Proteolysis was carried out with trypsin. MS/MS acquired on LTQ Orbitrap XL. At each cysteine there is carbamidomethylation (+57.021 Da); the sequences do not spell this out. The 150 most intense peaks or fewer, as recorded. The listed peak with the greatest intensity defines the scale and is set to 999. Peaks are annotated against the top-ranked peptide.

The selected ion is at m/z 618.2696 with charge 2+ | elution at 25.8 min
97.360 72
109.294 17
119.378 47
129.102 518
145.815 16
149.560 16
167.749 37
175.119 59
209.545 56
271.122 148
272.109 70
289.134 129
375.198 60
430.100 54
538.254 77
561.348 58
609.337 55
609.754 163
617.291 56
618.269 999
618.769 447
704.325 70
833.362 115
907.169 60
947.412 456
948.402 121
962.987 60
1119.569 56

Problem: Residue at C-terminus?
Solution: Arginine (R).

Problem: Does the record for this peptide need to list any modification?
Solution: Nope.

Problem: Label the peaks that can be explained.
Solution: 175.119 [y1]; 271.122 [b2-18]; 272.109 [b2-17]; 289.134 [b2]; 375.198 [y3]; 538.254 [y9^2]; 609.754 [prec-17^2]; 618.269 [prec^2]; 618.769 [prec^2 M+1]; 704.325 [y6]; 833.362 [y7]; 947.412 [y8]

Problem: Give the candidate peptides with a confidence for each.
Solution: CKNEEAEAER
Probability correct: 0.99
Alternatives: none found

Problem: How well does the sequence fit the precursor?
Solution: A theoretical m/z of 618.2697 puts the error at -0.1 ppm.

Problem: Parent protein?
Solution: ATP-dependent DNA helicase Rep (rep, Q88CB7), residues 317 to 326.

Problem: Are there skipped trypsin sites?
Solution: It contains 1, located after K2.

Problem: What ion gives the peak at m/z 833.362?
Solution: The m/z 833.362 peak is y7, meaning the last 7 residues (EEAEAER), charge 1+.